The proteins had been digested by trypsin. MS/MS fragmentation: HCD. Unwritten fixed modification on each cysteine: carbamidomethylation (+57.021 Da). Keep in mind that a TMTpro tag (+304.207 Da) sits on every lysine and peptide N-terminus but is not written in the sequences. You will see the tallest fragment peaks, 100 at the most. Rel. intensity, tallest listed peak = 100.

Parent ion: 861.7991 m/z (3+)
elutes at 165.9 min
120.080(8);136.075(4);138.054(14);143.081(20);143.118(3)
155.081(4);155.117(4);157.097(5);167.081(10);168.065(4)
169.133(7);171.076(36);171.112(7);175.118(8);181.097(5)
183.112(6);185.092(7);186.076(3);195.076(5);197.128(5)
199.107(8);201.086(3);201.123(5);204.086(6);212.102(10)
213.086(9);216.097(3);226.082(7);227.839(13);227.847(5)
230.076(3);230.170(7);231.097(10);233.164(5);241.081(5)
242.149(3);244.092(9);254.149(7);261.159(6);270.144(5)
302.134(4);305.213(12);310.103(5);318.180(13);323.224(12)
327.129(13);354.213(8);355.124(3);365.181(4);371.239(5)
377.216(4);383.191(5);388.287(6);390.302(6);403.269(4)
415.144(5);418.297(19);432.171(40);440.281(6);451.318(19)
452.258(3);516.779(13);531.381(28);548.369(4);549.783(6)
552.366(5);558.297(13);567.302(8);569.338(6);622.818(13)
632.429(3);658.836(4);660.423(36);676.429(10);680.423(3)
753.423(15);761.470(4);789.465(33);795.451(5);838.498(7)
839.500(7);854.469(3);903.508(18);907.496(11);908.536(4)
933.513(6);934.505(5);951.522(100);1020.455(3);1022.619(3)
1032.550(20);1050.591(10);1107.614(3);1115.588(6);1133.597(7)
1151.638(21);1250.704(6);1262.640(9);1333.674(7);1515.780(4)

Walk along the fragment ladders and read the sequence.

From precursor m/z 861.7991 and charge 3+, the neutral mass comes to 2582.375 Da.

y series, C-terminal end first, starting from the mass of water plus a proton (19.018):
y1 175.118: +156.100 = R
y3 371.239: +196.121 = tentatively P + V, order unknown
y5 569.338: +198.099 = tentatively P + T, order unknown
y7 753.423: +184.085 = tentatively P + S, order unknown
y8 854.469: +101.046 = T
y9 951.522: +97.053 = P
y10 1050.591: +99.069 = V
y11 1151.638: +101.047 = T
y12 1250.704: +99.066 = V
Taking the last y ion from MH+ leaves 1332.68 = a gap that this step does not resolve

The b series is read from the N-terminus and starts from a proton (1.007):
b1 418.297: +417.290 = L/I with the terminal +304.21
b2 531.381: +113.084 = L/I
b3 660.423: +129.042 = E
b4 789.465: +129.042 = E
b5 903.508: +114.043 = N
b6 1032.550: +129.042 = E
b7 1133.597: +101.047 = T
b8 1262.640: +129.043 = E
b9 1333.674: +71.034 = A

The steps fix LLEENETEAVTVPT[184.085][198.099][196.121]R, where a mass stands for residues that they leave open. Leu and Ile weigh the same, so both are written L.

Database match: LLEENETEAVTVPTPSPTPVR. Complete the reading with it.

The gap of 184.085 is PS, calculated 184.085.
The gap of 198.099 is PT, calculated 198.100.
The gap of 196.121 is PV, calculated 196.121.
Total: 2582.376 Da calculated, 2582.375 Da from the precursor.

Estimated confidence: 0.99
Marked peaks: {"143.118": "AV-CO internal", "157.097": "PS-CO internal", "167.081": "PS-H2O internal", "169.133": "VP-CO internal", "171.112": "AV internal", "175.118": "y1", "181.097": "PT-H2O internal", "183.112": "VT-H2O internal", "185.092": "PS internal", "197.128": "VP internal", "199.107": "PT internal", "201.086": "EA internal", "201.123": "VT internal", "213.086": "ET-H2O internal", "216.097": "EN-CO internal", "226.082": "EN-H2O internal", "231.097": "ET internal", "244.092": "EN internal", "302.134": "TEA internal", "305.213": "tag ion", "354.213": "y3-NH3", "371.239": "y3", "377.216": "y7(2+)", "383.191": "PTPS internal", "390.302": "a1", "418.297": "b1", "531.381": "b2", "569.338": "y5", "632.429": "a3", "660.423": "b3", "753.423": "y7", "761.470": "a4", "789.465": "b4", "854.469": "y8", "903.508": "b5", "933.513": "y9-H2O", "951.522": "y9", "1032.550": "b6", "1050.591": "y10", "1115.588": "b7-H2O", "1133.597": "b7", "1151.638": "y11", "1250.704": "y12", "1262.640": "b8", "1333.674": "b9", "1515.780": "b11-H2O"}